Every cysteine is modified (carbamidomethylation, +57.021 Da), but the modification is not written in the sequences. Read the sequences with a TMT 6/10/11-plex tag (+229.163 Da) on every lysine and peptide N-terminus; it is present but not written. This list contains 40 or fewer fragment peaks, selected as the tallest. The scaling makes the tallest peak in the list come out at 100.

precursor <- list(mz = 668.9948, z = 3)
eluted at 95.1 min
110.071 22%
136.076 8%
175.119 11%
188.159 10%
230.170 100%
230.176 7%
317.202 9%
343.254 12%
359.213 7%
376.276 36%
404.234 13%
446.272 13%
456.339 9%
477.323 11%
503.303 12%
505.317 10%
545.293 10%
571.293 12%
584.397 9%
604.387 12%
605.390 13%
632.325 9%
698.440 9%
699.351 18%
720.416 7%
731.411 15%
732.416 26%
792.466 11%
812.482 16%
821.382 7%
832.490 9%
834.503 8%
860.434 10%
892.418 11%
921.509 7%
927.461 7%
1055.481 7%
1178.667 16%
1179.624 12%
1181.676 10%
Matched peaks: y1 +K at 376.276 | b1 +E at 359.213 | b3 +PD at 571.293 | b4 +Q at 699.351 | b6 +VE at 927.461 | whole tag at 230.170
ID: EPDQVELEDDDDK (90%)
Formula: C78[13C]8H135N17[15N]2O35
Theoretical neutral mass: 2003.9577 Da
Cleavages seen: 5 of 12
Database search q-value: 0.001
Order taken from the database: P2-D3, V5-E6, L7-D12
Likely co-fragmented peptide: WESVETK, 2+, precursor 668.88. Ions: y2 at 477.323 | b2 at 545.293 | b3 at 632.325 | y5 at 792.466 | b5 at 860.434 | y6 at 921.509

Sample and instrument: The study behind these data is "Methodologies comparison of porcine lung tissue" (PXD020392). The biological material was derived from Sus scrofa domesticus. Sample details: material: lung tissue; tmt mix: control and hydrogen sulfide inhalation lung samples; fraction: fraction 4. The digestion used trypsin. Fragmentation: HCD; instrument: Orbitrap Fusion Lumos.